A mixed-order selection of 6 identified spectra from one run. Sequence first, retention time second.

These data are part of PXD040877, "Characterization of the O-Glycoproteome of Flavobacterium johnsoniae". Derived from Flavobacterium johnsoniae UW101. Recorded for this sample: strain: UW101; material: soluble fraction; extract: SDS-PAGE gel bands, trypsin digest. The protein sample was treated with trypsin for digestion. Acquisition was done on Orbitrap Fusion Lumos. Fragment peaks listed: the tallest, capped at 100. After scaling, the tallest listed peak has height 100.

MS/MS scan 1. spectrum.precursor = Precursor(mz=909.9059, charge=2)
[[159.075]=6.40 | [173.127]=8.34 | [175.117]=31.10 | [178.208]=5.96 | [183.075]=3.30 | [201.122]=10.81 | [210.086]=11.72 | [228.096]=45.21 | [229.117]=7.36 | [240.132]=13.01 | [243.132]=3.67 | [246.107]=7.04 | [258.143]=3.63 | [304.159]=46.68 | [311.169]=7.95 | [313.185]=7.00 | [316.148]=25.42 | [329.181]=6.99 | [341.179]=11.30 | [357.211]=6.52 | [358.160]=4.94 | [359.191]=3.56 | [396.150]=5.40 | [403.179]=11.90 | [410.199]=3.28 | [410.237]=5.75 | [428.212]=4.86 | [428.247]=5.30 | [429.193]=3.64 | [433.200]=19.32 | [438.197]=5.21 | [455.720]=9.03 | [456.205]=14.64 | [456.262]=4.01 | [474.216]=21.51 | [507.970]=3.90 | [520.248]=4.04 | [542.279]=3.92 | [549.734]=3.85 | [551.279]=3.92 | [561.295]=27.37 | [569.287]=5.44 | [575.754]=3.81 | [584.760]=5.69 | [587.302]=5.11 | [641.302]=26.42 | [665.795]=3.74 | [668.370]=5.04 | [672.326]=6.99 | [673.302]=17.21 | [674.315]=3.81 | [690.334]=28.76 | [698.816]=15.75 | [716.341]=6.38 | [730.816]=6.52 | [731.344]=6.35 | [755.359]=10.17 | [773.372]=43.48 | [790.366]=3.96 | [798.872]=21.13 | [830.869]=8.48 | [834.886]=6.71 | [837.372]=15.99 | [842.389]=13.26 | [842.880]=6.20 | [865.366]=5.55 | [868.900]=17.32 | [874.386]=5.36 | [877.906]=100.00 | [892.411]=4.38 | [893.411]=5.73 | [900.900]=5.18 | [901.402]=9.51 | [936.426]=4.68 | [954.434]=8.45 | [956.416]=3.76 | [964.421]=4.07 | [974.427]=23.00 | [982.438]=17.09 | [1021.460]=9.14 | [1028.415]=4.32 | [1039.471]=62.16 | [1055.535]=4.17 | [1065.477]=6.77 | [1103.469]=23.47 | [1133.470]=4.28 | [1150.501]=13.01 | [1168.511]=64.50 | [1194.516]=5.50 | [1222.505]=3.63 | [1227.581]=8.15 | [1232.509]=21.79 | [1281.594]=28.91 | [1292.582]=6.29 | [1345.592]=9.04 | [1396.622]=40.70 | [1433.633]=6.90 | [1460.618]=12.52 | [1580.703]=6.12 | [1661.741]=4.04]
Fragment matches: 175.117: y(1) +R, 304.159: y(2) +E, 433.200: y(3) +E, 561.295: y(4) +K, 690.334: y(5) +E, 837.372: y(6) +M(ox), 974.427: y(7) +H, 1103.469: y(8) +E, 1232.509: y(9) +E, 1345.592: y(10) +L, 673.302: y(10)++, 1460.618: y(11) +D, 730.816: y(11)++, 830.869: y(13)++ +SL, 874.386: y(14)++ +S, 159.075: b(2) +AS, 246.107: b(3) +S, 359.191: b(4) +L, 474.216: b(5) +D, 587.302: b(6) +L, 716.341: b(7) +E, 982.438: b(9) +EH, 672.326: y(5)-H2O, 773.372: y(6)-CH4SO, 956.416: y(7)-H2O, 1039.471: y(8)-CH4SO, 1168.511: y(9)-CH4SO, 1281.594: y(10)-CH4SO, 641.302: y(10)-CH4SO++, 1396.622: y(11)-CH4SO, 698.816: y(11)-CH4SO++, 798.872: y(13)-CH4SO++, 842.389: y(14)-CH4SO++, 228.096: b(3)-H2O, 341.179: b(4)-H2O, 456.205: b(5)-H2O, 569.287: b(6)-H2O, 964.421: b(9)-H2O, 1065.477: b(10)-CH4SO, 1194.516: b(11)-CH4SO, 1580.703: b(14)-CH4SO, 877.906: prec-CH4SO++, 900.900: prec-H2O++, 316.148: int SLD, 358.160: int DLE, 396.150: int EEH, 403.179: int SSLD, 901.402: prec-H2O++ M+1
Possible identities:
1) ASSLDLEEHM(ox)EKEER: confident
RT: 21.5 min

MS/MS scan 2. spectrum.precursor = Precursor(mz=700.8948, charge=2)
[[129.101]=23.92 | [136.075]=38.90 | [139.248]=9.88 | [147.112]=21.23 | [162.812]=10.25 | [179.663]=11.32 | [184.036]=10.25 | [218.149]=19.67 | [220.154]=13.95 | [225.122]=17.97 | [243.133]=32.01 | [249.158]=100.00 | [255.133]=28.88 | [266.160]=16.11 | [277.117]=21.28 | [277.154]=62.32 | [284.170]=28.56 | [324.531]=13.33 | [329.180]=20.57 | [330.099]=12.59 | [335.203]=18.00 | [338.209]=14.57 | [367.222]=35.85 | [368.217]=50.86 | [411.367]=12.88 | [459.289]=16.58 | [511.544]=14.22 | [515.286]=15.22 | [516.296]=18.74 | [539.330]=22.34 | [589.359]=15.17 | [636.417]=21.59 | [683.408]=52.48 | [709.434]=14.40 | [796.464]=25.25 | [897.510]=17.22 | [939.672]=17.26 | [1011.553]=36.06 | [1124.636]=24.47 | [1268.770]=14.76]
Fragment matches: 147.112: y(1) +K, 284.170: y(2) +H, 539.330: y(5) +GVV, 709.434: y(7) +GI, 796.464: y(8) +S, 897.510: y(9) +T, 1011.553: y(10) +N, 1124.636: y(11) +I, 277.154: b(2) +IY, 129.101: y(1)-H2O, 266.160: y(2)-H2O, 249.158: a(2), 329.180: int INT, 136.075: Y immonium
Possible identities:
1) IYINTSGIGVVHK: confident
RT: 29.6 min

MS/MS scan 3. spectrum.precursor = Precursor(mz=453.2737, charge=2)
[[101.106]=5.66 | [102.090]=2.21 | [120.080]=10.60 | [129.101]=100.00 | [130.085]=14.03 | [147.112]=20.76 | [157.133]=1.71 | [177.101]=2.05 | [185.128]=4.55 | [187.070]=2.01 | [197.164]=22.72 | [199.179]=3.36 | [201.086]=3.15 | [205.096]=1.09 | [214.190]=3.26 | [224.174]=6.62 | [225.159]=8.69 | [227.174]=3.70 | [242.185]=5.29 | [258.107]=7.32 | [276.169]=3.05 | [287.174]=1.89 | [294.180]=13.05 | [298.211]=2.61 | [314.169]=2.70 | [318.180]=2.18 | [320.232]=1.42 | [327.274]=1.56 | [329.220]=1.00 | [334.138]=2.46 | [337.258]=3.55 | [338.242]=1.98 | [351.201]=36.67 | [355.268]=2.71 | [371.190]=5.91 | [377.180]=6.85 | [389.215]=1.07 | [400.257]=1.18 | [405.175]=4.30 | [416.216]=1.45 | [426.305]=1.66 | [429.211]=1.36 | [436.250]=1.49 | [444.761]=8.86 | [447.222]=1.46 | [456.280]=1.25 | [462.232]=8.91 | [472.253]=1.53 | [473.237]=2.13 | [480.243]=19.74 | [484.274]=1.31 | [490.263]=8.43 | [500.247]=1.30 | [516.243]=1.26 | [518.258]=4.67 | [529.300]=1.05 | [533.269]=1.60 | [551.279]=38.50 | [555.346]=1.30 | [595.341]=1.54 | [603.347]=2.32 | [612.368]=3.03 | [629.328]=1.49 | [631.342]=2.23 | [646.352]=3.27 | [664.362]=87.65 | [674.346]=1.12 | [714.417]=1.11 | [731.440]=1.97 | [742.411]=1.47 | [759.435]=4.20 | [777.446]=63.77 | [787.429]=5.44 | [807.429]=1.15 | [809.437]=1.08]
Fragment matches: 147.112: y(1) +K, 294.180: y(2) +F, 351.201: y(3) +G, 480.243: y(4) +E, 551.279: y(5) +A, 664.362: y(6) +L, 777.446: y(7) +L, 242.185: b(2) +KL, 355.268: b(3) +L, 426.305: b(4) +A, 555.346: b(5) +E, 612.368: b(6) +G, 759.435: b(7) +F, 129.101: y(1)-H2O, 130.085: y(1)-NH3, 276.169: y(2)-H2O, 462.232: y(4)-H2O, 533.269: y(5)-H2O, 646.352: y(6)-H2O, 224.174: b(2)-H2O, 225.159: b(2)-NH3, 337.258: b(3)-H2O, 338.242: b(3)-NH3, 595.341: b(6)-NH3, 742.411: b(7)-NH3, 101.106: a(1), 214.190: a(2), 327.274: a(3), 731.440: a(7), 444.761: prec-NH3++, 157.133: int LA-CO, 177.101: int GF-CO, 185.128: int LA, 187.070: int EG, 199.179: int LL-CO, 201.086: int AE, 205.096: int GF, 227.174: int LL, 258.107: int AEG, 298.211: int LLA, 314.169: int LAE, 334.138: int EGF, 371.190: int LAEG, 405.175: int AEGF, 120.080: F immonium
Possible identities:
1) KLLAEGFK: confident
RT: 24.6 min

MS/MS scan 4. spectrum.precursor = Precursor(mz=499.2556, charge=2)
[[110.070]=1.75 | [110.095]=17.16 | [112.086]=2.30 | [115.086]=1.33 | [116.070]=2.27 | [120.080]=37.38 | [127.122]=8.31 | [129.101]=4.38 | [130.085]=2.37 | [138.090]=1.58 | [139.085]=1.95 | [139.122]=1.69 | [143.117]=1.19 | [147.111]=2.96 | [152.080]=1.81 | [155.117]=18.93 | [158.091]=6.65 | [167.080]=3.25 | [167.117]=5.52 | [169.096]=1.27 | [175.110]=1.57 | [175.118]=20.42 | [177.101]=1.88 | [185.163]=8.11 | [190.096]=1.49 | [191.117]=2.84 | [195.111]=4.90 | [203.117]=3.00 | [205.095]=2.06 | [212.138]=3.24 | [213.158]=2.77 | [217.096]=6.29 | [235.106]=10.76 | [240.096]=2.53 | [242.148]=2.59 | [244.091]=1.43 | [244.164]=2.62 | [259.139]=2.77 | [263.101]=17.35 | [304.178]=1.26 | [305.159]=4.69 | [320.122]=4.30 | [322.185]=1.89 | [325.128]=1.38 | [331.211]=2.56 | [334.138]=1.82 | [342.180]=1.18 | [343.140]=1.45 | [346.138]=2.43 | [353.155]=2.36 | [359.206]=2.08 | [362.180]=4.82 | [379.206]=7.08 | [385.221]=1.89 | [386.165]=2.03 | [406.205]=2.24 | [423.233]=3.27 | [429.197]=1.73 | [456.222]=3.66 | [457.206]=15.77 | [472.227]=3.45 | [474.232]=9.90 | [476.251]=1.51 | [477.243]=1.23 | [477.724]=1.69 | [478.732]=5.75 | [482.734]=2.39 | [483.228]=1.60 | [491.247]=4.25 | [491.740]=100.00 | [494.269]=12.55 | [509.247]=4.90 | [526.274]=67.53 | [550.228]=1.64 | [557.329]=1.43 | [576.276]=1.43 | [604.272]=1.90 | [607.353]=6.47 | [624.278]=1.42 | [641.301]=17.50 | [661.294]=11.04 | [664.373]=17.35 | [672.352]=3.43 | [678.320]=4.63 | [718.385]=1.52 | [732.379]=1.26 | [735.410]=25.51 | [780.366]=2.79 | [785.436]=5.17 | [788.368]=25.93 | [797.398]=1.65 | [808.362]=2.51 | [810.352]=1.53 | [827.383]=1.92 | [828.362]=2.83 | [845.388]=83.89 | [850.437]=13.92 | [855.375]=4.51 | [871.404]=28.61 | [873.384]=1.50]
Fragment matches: 175.118: y(1) +R, 423.233: y(3) +FT, 494.269: y(4) +A, 607.353: y(5) +L, 304.178: y(5)++, 664.373: y(6) +G, 735.410: y(7) +A, 850.437: y(8) +D, 263.101: b(2) +FD, 334.138: b(3) +A, 158.091: y(1)-NH3, 259.139: y(2)-NH3, 406.205: y(3)-NH3, 477.243: y(4)-NH3, 718.385: y(7)-NH3, 359.206: y(7)-H2O++, 235.106: a(2), 242.148: int AGL, 244.091: int DAG, 112.086: R-NH3 immonium, 120.080: F immonium
Possible identities:
1) FDAGLAFTR: confident
RT: 33.7 min

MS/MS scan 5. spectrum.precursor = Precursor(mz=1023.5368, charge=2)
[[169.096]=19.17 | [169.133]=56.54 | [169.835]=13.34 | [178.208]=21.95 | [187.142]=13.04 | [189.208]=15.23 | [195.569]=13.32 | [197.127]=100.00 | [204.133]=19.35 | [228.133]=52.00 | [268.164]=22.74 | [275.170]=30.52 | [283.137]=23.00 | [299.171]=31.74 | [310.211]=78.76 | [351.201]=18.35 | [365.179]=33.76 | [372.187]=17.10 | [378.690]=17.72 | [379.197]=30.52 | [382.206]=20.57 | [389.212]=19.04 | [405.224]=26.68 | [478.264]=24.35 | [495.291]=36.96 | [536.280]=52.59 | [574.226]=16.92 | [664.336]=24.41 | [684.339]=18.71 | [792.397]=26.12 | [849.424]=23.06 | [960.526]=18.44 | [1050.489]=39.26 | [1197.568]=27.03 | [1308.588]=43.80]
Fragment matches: 204.133: y(2) +GK, 275.170: y(3) +A, 389.212: y(4) +N, 536.280: y(5) +F, 664.336: y(6) +Q, 792.397: y(8) +GA, 849.424: y(9) +G, 1050.489: y(11) +SN, 1197.568: y(12) +F, 228.133: b(2) +LN, 299.171: b(3) +A, 495.291: b(5) +PV, 372.187: y(4)-NH3, 1308.588: y(13)-NH3, 379.197: b(4)-NH3, 478.264: b(5)-NH3, 169.096: int AP, 169.133: int PV-CO, 197.127: int PV, 268.164: int APV, 283.137: int NAP, 310.211: int PVI, 382.206: int NAPV
Possible identities:
1) LNAPVIIQFSNGGAQFNAGK: confident
RT: 39.1 min

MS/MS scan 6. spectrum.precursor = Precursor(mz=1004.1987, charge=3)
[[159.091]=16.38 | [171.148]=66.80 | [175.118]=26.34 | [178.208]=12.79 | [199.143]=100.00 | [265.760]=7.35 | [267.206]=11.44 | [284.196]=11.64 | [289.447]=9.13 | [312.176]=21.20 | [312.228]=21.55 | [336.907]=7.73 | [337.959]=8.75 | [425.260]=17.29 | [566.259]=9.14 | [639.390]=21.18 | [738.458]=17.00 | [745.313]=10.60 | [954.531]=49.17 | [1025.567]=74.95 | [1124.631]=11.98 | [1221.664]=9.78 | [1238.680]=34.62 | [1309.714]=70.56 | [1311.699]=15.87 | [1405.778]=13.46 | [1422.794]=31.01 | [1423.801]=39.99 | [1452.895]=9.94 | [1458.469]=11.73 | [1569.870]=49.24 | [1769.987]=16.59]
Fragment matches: 175.118: y(1) +R, 312.176: y(2) +H, 425.260: y(3) +I, 639.390: y(5) +TL, 738.458: y(6) +V, 954.531: y(8) +SE, 1025.567: y(9) +A, 1124.631: y(10) +V, 1238.680: y(11) +N, 1309.714: y(12) +A, 1422.794: y(13) +L, 1569.870: y(14) +F, 1769.987: y(16) +SI, 199.143: b(2) +VV, 312.228: b(3) +I, 1405.778: y(13)-NH3, 171.148: a(2), 284.196: int VIA, 159.091: W immonium, 1423.801: y(13) M+1
Possible identities:
1) VVIAGGGDSALDWSIFLANVASEVTLIHR: confident
RT: 54.7 min